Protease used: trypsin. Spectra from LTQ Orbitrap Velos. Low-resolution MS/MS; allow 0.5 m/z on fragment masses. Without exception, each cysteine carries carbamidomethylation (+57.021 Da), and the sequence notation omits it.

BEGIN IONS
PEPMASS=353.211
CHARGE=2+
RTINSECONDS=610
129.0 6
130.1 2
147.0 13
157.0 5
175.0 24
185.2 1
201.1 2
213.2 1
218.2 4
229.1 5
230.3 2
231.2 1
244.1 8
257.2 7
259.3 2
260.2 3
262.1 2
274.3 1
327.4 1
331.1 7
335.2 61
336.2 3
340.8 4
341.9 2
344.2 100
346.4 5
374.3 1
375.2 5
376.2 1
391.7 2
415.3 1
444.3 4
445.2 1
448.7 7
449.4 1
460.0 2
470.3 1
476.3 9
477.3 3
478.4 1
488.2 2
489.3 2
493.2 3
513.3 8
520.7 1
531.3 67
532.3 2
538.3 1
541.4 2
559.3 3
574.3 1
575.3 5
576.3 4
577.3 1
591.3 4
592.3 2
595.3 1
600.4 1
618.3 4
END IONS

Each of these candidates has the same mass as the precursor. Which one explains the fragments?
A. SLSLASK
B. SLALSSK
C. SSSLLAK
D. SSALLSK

Option: C; peptide: SSSLLAK.

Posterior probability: 0.99
Fragment assignments: y2+ = 218.2 | y3+ = 331.1 | y4+ = 444.3 | y5+ = 531.3 | y6+ = 618.3 | b2+ = 175.0 | b3+ = 262.1 | b4+ = 375.2 | b5+ = 488.2 | b6+ = 559.3 | y1-H2O+ = 129.0 | y5-H2O+ = 513.3 | b2-H2O+ = 157.0 | b3-H2O+ = 244.1 | a2+ or y1+ = 147.0 | p-H2O++ = 344.2 | b4+ isotope = 376.2 | y4+ isotope = 445.2 | y5+ isotope = 532.3